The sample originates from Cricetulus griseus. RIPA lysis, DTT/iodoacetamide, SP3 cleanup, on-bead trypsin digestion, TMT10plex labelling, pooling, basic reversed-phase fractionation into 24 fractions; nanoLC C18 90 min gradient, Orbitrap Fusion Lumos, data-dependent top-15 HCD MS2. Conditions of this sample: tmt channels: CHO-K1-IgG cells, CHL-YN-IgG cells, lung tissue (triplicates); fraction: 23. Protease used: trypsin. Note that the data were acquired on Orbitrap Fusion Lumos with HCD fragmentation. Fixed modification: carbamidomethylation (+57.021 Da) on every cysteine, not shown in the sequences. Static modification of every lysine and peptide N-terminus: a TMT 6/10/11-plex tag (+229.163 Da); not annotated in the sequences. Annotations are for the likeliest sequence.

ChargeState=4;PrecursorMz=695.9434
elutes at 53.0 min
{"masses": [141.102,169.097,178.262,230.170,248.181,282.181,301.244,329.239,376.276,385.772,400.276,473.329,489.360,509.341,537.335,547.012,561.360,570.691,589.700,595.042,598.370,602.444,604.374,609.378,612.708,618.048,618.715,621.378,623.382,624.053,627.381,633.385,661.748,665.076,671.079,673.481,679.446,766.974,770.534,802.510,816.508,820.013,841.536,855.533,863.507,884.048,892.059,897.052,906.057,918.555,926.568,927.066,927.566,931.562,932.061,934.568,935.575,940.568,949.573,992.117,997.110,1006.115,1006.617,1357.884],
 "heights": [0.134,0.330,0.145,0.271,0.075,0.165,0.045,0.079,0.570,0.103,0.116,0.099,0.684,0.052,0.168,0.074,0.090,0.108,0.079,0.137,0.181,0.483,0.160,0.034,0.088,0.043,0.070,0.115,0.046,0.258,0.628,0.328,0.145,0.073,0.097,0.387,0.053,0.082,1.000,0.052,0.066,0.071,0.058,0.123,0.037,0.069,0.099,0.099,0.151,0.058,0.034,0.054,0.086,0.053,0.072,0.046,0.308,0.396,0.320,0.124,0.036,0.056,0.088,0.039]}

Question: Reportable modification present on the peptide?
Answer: No reportable modification.

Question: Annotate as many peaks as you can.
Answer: y1 = 376.276; y2 = 489.360; y3 = 602.444; y4 = 673.481; y5 = 770.534; y5(2+) = 385.772; b1 = 329.239; b2 = 400.276; b3 = 537.335; b8 = 1357.884; b8(2+) = 679.446; b11(2+) = 820.013; b11(3+) = 547.012; b12(2+) = 855.533; b12(3+) = 570.691; b13(2+) = 906.057; b13(3+) = 604.374; b14(2+) = 949.573; b14(3+) = 633.385; b15(2+) = 1006.115; b15(3+) = 671.079; b13-H2O(2+) = 897.052; b14-H2O(2+) = 940.568; b15-H2O(2+) = 997.110; a1 = 301.244; a3 = 509.341; int PA-CO = 141.102; int PA = 169.097; int IPA = 282.181; tag ion = 230.170; b15(2+) 13C = 1006.617

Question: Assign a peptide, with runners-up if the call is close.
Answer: VAHPIRPKPPSATSIPAILK
Certainty: 0.99

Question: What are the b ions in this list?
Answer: b1, b2, b3, b8, b11, b12, b13, b14 and b15.

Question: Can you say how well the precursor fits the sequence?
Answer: Theoretical m/z = 695.9425, thus error = +1.3 ppm.

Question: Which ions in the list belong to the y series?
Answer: y1, y2, y3, y4 and y5.